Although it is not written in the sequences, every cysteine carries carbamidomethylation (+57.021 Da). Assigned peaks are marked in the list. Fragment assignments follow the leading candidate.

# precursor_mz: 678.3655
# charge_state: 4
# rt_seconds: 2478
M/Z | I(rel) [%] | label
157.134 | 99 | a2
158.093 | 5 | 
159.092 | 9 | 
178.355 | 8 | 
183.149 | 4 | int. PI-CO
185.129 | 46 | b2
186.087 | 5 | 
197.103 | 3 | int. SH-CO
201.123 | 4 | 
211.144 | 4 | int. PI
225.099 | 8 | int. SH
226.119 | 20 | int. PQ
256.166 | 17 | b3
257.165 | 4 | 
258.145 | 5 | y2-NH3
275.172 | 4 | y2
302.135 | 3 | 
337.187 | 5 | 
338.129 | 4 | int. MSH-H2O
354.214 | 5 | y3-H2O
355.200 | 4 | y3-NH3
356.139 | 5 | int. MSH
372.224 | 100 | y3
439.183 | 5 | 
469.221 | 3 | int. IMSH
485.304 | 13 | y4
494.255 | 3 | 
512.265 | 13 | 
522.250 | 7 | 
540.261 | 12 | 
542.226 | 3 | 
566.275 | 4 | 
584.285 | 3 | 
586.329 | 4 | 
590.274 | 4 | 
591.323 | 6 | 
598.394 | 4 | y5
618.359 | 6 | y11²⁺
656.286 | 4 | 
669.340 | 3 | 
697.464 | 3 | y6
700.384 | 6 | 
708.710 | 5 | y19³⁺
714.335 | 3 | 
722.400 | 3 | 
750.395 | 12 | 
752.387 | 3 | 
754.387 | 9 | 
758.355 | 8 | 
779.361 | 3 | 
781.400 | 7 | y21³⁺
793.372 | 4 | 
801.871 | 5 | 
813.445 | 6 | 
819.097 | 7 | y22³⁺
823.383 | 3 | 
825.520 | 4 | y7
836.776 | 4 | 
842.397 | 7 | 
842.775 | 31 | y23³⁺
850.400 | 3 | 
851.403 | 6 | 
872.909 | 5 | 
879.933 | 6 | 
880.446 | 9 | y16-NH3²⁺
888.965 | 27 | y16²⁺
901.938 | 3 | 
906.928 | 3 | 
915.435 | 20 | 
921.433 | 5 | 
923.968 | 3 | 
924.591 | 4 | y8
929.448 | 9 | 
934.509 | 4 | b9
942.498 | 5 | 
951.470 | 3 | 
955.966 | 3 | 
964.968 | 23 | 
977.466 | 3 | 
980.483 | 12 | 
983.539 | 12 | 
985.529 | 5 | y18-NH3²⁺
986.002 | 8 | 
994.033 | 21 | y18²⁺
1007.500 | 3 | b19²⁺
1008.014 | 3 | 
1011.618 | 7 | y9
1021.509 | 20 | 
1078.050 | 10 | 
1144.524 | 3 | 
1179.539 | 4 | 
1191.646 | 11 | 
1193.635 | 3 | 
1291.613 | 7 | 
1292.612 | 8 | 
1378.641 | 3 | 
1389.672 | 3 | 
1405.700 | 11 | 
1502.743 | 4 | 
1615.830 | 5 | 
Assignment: AIAIMSHPIPNTNDSHSVQVIIPQK
Confidence in the match: 0.99
Other contenders: none found
Modifications: none
Precursor error: +2.1 ppm
Intensity explained: 54%
Cleavages seen: 15 of 24
Protein: Guanosine nucleotide diphosphate dissociation inhibitor 2 (GDI2, O24653)
Residues: 301-325
Species: Arabidopsis thaliana
Order not shown by the fragments: A1-I2, M5-S6, P8-I9, P10-D14, S15-H16, Q24-K25

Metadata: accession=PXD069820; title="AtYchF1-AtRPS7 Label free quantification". Sampled organism(s): Arabidopsis thaliana. Sample conditions: material: whole seedlings; time: 11 days old. The digestion used trypsin. Fragmentation by HCD; spectra measured on Orbitrap Fusion Lumos.